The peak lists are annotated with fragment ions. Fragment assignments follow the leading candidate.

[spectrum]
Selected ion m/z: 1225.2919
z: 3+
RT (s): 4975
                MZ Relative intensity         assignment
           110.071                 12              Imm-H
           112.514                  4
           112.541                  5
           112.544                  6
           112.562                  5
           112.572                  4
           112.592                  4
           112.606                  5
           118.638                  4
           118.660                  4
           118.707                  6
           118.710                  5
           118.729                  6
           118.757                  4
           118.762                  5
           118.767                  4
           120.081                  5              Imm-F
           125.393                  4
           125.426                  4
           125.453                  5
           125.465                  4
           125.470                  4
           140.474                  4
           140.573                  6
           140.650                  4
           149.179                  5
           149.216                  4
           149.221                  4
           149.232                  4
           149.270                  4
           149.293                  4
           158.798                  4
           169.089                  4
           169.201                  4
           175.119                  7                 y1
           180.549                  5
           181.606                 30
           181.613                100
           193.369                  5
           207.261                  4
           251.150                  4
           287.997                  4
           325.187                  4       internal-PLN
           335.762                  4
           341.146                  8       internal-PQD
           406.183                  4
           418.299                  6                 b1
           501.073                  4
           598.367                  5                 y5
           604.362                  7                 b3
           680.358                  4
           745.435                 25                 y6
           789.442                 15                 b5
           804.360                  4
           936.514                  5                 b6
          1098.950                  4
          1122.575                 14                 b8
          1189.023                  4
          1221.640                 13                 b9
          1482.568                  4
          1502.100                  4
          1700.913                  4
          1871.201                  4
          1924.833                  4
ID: (+304.21)-LGEGQFGEVHLC(+57.02)EVDSPQDLVSLDFPLNVR
ID confidence: 90%
Mods: a TMTpro tag on the N-terminus and carbamidomethylation on C12 | Chemical formula: C156[13C]7H254N40[15N]2O52S | Precursor error: +3.3 ppm | Intensity explained: 27% | From protein: Epithelial discoidin domain-containing receptor 1 (DDR1, Q08345) | Location: 616-645 | Organism: Homo sapiens | Neutral mass: 3672.854 Da | Order taken from the database: G2-E3, G4-Q5, G7-E8, H10-D24, P26-V29

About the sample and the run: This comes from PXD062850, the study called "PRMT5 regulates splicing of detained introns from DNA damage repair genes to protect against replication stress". The sample was taken from Homo sapiens. Experimental condition: material: Merkel cell carcinoma cells. enzyme=trypsin. The peptide ions were fragmented by HCD; the mass spectrometer was Orbitrap Eclipse.